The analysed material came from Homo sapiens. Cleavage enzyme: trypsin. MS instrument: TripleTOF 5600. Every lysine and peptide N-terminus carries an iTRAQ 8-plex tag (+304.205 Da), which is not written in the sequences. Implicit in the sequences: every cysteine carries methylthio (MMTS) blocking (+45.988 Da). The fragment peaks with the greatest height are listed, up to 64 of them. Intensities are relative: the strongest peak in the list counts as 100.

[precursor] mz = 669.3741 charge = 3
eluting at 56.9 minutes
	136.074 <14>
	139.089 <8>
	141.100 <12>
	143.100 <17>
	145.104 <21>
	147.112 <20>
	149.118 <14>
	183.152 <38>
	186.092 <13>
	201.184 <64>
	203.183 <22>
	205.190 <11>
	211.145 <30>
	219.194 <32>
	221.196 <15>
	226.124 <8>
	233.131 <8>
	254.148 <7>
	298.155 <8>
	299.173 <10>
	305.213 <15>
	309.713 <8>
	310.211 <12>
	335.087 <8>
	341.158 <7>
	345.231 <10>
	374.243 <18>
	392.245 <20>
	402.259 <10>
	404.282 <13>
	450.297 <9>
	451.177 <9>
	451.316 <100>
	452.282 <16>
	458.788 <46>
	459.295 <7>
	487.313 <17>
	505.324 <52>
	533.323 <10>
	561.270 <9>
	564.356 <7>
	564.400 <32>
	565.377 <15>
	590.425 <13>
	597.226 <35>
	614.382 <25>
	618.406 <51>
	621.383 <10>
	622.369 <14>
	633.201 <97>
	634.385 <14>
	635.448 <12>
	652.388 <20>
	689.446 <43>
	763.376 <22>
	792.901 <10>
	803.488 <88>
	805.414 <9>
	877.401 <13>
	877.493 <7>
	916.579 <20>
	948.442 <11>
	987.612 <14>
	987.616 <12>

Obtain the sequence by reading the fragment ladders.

The 3+ precursor ion, m/z 669.3741, has neutral mass 2005.100 Da.

y ladder, read from the C-terminal end, beginning with water plus a proton (19.018):
y1 451.316: +432.298 = K(+304.21)
y2 614.382: +163.066 = Y
y3 763.376: +148.994 = C(+45.99)
y4 877.401: +114.025 = N
y5 948.442: +71.041 = A
MH+ - last y ion: 1057.67 = residues left unassigned

b series, N-terminal end first, starting from the mass of a proton (1.007):
b1 392.245: +391.238 = S with the terminal +304.21
b2 505.324: +113.079 = L/I
b3 618.406: +113.082 = L/I
b4 689.446: +71.040 = A
b5 803.488: +114.042 = N
b6 916.579: +113.091 = L/I
b7 987.616: +71.037 = A

Given the precursor mass, the b ion at 987.616 and the y ion at 948.442 break bonds that are 71.06 apart: A

The matched peptide reads SLIANLAAANCYK and has a calculated mass of 2005.095 Da. Caveat: nothing in these steps tells L from I.

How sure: 0.99
Peak labels: 136.074 -> imm Y | 305.213 -> intact tag | 392.245 -> b1 | 451.316 -> y1 | 487.313 -> b2-18 | 505.324 -> b2 | 590.425 -> a3 | 614.382 -> y2 | 618.406 -> b3 | 689.446 -> b4 | 763.376 -> y3 | 803.488 -> b5 | 877.401 -> y4 | 916.579 -> b6 | 948.442 -> y5 | 987.616 -> b7